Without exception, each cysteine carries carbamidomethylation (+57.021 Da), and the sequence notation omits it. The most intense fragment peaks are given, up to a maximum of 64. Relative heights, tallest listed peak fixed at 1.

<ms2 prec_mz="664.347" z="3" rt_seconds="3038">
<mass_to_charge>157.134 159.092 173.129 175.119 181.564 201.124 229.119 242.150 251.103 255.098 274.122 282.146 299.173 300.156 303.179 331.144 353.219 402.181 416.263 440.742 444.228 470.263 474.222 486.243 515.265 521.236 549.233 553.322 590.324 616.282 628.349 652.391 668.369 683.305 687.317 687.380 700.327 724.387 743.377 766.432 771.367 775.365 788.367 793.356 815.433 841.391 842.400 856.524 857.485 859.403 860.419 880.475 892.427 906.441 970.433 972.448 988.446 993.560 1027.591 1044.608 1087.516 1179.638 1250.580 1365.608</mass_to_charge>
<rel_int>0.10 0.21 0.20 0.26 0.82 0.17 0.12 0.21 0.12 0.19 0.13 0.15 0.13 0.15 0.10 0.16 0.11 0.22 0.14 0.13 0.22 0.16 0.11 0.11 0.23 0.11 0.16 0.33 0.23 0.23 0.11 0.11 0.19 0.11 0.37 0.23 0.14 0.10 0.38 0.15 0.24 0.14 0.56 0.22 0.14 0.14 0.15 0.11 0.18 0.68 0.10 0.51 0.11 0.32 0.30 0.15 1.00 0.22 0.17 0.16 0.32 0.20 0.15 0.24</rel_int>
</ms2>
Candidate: AGNDK[Acetyl]QGVWINNVHLQR
Confidence in the match: near certain
Share of listed intensity explained: 20%
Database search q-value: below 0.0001
Organism: Saccharomyces cerevisiae
Residues the ladder does not order: A1-Q6, G7-V8
Peaks accounted for:
- 159.09: imm W
- 175.12: y1+
- 303.18: y2+
- 416.26: y3+
- 440.74: y7++
- 553.32: y4+
- 590.32: y9++
- 652.39: y5+
- 668.37: y11++
- 766.43: y6+
- 880.48: y7+
- 993.56: y8+
- 1179.64: y9+

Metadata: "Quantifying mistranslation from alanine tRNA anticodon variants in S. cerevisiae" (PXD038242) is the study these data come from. The specimen is from Saccharomyces cerevisiae. Recorded for this sample: material: cells; medium: medium lacking leucine and uracil. The proteins were cleaved with trypsin. The peptide ions were fragmented by HCD; the mass spectrometer was Orbitrap Eclipse.